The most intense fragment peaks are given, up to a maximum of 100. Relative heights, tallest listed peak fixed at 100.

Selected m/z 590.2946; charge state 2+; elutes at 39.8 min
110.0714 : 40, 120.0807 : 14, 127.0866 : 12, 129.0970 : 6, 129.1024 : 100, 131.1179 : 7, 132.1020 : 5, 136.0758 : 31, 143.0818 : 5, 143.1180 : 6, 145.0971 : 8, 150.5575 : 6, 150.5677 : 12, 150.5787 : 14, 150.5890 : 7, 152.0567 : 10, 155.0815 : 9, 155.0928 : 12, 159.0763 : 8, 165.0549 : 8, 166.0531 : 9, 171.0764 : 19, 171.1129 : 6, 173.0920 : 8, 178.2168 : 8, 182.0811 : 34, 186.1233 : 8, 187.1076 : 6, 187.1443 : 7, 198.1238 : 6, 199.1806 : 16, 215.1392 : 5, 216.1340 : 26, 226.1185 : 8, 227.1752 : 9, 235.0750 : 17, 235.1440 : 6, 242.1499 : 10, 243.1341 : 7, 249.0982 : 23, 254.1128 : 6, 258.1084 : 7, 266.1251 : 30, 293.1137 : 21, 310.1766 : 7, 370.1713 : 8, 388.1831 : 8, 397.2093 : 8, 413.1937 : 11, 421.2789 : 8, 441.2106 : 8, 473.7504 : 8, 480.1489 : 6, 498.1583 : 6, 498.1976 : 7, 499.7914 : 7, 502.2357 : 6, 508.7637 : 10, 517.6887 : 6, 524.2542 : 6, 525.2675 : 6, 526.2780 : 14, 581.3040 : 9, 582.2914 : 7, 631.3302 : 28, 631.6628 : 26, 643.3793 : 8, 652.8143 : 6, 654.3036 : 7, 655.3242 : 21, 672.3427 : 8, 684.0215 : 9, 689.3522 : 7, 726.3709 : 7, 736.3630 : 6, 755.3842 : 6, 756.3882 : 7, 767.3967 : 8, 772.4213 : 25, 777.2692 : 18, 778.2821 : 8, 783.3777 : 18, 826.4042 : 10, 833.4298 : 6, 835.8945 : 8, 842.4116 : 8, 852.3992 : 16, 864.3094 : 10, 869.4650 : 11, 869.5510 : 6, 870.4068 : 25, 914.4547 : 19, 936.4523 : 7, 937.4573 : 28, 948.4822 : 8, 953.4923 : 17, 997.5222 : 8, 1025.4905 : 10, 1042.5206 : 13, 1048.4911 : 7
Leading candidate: HQFLEQSKY (99%)
Elemental formula: C54H78N14O16
Theoretical neutral mass: 1178.5720 Da
Error: +2.2 ppm
Share of listed intensity explained: 30%
Backbone bonds with an ion: 8 of 8
Protein's organism: Homo sapiens
Observed mass: 1178.575 Da
Order not shown by the fragments: none
Peak labels:
mz,ion
182.0811,y1+
310.1766,y2+
397.2093,y3+
525.2675,y4+
654.3036,y5+
767.3967,y6+
914.4547,y7+
1042.5206,y8+
266.1251,b2+
413.1937,b3+
526.2780,b4+
655.3242,b5+
783.3777,b6+
870.4068,b7+
1025.4905,y8-NH3+
249.0982,b2-NH3+
852.3992,b7-H2O+
755.3842,a6+
842.4116,a7+
110.0714,imm H
120.0807,imm F
136.0758,imm Y

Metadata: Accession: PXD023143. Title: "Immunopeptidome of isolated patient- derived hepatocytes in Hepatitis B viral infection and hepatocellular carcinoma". The sample was obtained from Homo sapiens. There was no protease digestion in this experiment. The mass spectrometer used was Orbitrap Fusion Lumos, with HCD as the fragmentation method.